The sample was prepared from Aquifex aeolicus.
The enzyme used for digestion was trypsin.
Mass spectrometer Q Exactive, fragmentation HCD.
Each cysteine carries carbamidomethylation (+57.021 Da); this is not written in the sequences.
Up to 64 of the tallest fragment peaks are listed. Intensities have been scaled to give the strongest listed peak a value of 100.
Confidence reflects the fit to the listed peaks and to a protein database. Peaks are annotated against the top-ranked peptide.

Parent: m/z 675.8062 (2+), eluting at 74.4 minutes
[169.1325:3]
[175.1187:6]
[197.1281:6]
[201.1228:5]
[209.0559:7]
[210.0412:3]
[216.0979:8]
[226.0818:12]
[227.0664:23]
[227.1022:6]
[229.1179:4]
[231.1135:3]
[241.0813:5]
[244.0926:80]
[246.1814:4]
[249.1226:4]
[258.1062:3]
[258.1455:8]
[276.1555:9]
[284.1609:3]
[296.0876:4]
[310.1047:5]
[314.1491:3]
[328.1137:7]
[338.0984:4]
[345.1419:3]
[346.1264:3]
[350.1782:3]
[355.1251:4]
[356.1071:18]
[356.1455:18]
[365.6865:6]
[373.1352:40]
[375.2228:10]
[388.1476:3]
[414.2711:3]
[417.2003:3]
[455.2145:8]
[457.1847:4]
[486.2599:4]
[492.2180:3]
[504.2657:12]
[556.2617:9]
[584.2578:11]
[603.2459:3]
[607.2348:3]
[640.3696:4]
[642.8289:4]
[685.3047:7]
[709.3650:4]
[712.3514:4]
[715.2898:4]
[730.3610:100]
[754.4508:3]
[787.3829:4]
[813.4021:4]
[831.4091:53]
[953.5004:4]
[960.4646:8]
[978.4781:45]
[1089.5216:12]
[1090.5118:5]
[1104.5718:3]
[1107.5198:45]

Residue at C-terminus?
K, that is, lysine.

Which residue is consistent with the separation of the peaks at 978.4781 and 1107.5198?
The separation is 129.0417, consistent with glutamate (E) at residue mass 129.0426.

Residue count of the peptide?
Residue count: 11.

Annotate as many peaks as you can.
- 201.1228: int. EV-CO
- 216.0979: a2
- 226.0818: b2-H2O
- 227.0664: b2-NH3
- 227.1022: int. PE
- 229.1179: int. EV
- 231.1135: int. FT-H2O
- 244.0926: b2
- 249.1226: int. FT
- 258.1062: int. QE
- 258.1455: y2-H2O
- 276.1555: y2
- 345.1419: a3
- 355.1251: b3-H2O
- 356.1071: b3-NH3
- 356.1455: int. PEE
- 365.6865: y6 2+
- 373.1352: b3
- 375.2228: y3
- 455.2145: int. PEEV
- 486.2599: y4-H2O
- 504.2657: y4
- 584.2578: int. PEEVE
- 603.2459: b5-H2O
- 712.3514: y6-H2O
- 730.3610: y6
- 813.4021: y7-H2O
- 831.4091: y7
- 960.4646: y8-H2O
- 978.4781: y8
- 1107.5198: y9

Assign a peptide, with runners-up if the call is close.
DQEFTPEEVEK, 99%

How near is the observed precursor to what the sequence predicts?
The calculated m/z equals 675.8066; accordingly, the error equals -0.6 ppm.

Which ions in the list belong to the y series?
y2, y3, y4, y6, y7, y8 and y9.

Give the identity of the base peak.
You are looking at y6 at m/z 730.3610, which corresponds to the last 6 residues (PEEVEK), charge 1+.